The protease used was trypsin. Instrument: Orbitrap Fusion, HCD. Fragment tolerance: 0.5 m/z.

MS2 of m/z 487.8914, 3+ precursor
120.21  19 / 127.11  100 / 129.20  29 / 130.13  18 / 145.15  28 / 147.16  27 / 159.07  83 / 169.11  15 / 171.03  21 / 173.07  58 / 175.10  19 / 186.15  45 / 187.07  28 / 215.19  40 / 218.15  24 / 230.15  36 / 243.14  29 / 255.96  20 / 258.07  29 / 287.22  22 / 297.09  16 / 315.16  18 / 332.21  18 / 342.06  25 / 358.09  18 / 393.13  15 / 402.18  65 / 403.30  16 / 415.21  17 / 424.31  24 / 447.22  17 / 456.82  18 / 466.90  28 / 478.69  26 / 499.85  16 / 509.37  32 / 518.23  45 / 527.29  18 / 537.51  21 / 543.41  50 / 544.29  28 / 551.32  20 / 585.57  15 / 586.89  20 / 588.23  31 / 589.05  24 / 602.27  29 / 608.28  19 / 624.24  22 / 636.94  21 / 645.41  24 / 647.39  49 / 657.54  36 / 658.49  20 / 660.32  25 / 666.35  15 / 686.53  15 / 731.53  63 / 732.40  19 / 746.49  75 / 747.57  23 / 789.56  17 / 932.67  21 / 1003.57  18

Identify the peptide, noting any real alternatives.
GDNGDAWVEADGKK (prob. 0.99)

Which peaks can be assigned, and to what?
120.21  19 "unknown" / 127.11  100 "unknown" / 129.20  29 "unknown" / 130.13  18 "unknown" / 145.15  28 "a2" / 147.16  27 "y1" / 159.07  83 "immonium W" / 169.11  15 "unknown" / 171.03  21 "unknown" / 173.07  58 "b2" / 175.10  19 "unknown" / 186.15  45 "unknown" / 187.07  28 "unknown" / 215.19  40 "unknown" / 218.15  24 "unknown" / 230.15  36 "b5^2" / 243.14  29 "unknown" / 255.96  20 "unknown" / 258.07  29 "unknown" / 287.22  22 "b3" / 297.09  16 "unknown" / 315.16  18 "unknown" / 332.21  18 "y3" / 342.06  25 "unknown" / 358.09  18 "unknown" / 393.13  15 "unknown" / 402.18  65 "unknown" / 403.30  16 "unknown" / 415.21  17 "unknown" / 424.31  24 "unknown" / 447.22  17 "y4" / 456.82  18 "unknown" / 466.90  28 "y8^2" / 478.69  26 "unknown" / 499.85  16 "unknown" / 509.37  32 "unknown" / 518.23  45 "y5" / 527.29  18 "unknown" / 537.51  21 "unknown" / 543.41  50 "unknown" / 544.29  28 "unknown" / 551.32  20 "unknown" / 585.57  15 "unknown" / 586.89  20 "unknown" / 588.23  31 "y11^2" / 589.05  24 "unknown" / 602.27  29 "unknown" / 608.28  19 "unknown" / 624.24  22 "unknown" / 636.94  21 "unknown" / 645.41  24 "y12^2" / 647.39  49 "y6" / 657.54  36 "unknown" / 658.49  20 "unknown" / 660.32  25 "unknown" / 666.35  15 "unknown" / 686.53  15 "unknown" / 731.53  63 "unknown" / 732.40  19 "unknown" / 746.49  75 "y7" / 747.57  23 "y7 13C" / 789.56  17 "unknown" / 932.67  21 "y8" / 1003.57  18 "y9"